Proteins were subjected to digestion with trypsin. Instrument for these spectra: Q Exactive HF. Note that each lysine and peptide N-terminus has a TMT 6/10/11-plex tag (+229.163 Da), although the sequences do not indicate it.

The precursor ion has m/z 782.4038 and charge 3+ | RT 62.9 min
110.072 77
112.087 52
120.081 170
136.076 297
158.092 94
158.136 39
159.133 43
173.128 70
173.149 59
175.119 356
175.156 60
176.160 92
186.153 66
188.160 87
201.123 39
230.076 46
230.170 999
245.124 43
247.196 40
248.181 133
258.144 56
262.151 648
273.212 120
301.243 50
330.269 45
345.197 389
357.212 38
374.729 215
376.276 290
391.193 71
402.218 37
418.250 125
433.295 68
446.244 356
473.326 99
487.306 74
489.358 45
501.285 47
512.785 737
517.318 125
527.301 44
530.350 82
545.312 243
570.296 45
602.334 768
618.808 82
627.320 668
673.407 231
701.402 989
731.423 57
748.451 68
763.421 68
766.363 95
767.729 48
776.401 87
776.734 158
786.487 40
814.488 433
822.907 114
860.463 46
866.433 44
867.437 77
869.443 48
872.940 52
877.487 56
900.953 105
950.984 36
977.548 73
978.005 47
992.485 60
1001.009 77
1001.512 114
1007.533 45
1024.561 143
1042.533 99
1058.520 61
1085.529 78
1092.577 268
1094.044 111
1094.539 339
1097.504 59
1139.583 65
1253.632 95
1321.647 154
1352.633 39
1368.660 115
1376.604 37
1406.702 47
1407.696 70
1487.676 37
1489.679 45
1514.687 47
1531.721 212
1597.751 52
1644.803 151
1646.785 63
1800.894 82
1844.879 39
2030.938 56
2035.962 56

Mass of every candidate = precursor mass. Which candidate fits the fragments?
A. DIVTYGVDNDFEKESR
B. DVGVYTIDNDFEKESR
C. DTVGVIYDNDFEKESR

C, sequence DTVGVIYDNDFEKESR. Matched b and y ions: 21 for A, 23 for B and 32 for C.

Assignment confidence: 99%
What each peak is:
230.170 tag ion
701.402 b5
602.334 b4
512.785 y6++
627.320 y8++
262.151 y2
814.488 b6
345.197 b1
175.119 y1
446.244 b2
136.076 immonium Y
1092.577 b8
545.312 b3
673.407 a5
374.729 y4++
1531.721 y10
120.081 immonium F
776.734 prec-NH3+++
1321.647 b10
1644.803 y11
1024.561 y6
517.318 a3
418.250 a2
1368.660 y9
1001.512 y15++ isotope
822.907 y11++
900.953 y13++
1042.533 b14++
1253.632 y8
766.363 y10++
158.092 y1-NH3
776.401 prec-H2O+++
618.808 y8-NH3++
1800.894 y13
1001.009 y15++
487.306 int(EK)
977.548 b7
391.193 y3
173.128 int(TV-CO)
763.421 int(FEKE)
748.451 y4
1139.583 y7
731.423 y4-NH3
877.487 y5
258.144 int(TVG)
112.087 immonium R-NH3
1597.751 b12
1514.687 y10-NH3
978.005 b13++
860.463 y5-NH3
230.076 int(DN)
1007.533 y6-NH3
570.296 y7++
527.301 b3-H2O
245.124 y2-NH3
786.487 a6
201.123 int(TV)
357.212 int(TVGV)